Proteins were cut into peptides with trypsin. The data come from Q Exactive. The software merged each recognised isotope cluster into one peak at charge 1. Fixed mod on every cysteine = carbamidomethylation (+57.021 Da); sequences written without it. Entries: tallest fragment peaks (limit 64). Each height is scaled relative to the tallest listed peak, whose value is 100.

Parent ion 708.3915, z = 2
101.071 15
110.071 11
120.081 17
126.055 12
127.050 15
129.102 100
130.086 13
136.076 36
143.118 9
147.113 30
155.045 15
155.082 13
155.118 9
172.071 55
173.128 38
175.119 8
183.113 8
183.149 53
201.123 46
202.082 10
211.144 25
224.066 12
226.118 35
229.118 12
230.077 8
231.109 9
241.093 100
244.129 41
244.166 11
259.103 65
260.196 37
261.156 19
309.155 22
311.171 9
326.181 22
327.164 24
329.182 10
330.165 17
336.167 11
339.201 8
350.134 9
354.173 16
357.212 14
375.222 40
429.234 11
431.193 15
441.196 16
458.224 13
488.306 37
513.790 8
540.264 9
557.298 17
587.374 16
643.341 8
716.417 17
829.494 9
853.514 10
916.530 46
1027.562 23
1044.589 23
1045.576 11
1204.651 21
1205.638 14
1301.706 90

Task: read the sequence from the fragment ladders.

Neutral precursor mass: 1414.768 Da, from m/z 708.3915 at charge 2+.

Series: y; read from: C-terminus; start: water plus a proton (19.018):
y2 260.196: +241.178 = a gap that may be K + L/I (this step gives no order)
y3 375.222: +115.026 = D
y4 488.306: +113.084 = L/I
y5 587.374: +99.068 = V
y6 716.417: +129.043 = E
y7 829.494: +113.077 = L/I
y8 916.530: +87.036 = S
y9 1044.589: +128.059 = Q
Step from the last y ion to MH+: 371.19 = a gap of unknown composition

From the N-terminus, the b series, with one proton (1.007) as its origin:
b2 172.071: +171.064 = a gap that may be G + N (this step gives no order)
b3 259.103: +87.032 = S

Between the cleavages of b 259.103 and y 1044.589, by the precursor mass: 113.09 = L/I

Sequence with mass gaps: [171.064 Da]SLQSLEVLD[241.178 Da]. I and L are not distinguished.

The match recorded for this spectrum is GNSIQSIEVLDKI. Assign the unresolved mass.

GN weighs 171.064, for the gap of 171.064.
KI weighs 241.179, for the gap of 241.178.
Its calculated mass is 1414.767 Da, and the precursor gives 1414.768.

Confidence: near certain
Peaks accounted for: b3-H2O 241.093, b3 259.103, b2 172.071, y8 916.530, y3 375.222, y4 488.306, y2 260.196, y9 1044.589, y9-NH3 1027.562, y6 716.417, SIE internal 330.165, y5 587.374, b4-H2O 354.173, imm Q 101.071, b2-NH3 155.045, y3-H2O 357.212, QSIE internal 458.224, SIEV internal 429.234, SIQ internal 329.182, y7 829.494, a3 231.109, SIQ-H2O internal 311.171, y9-H2O 2+ 513.790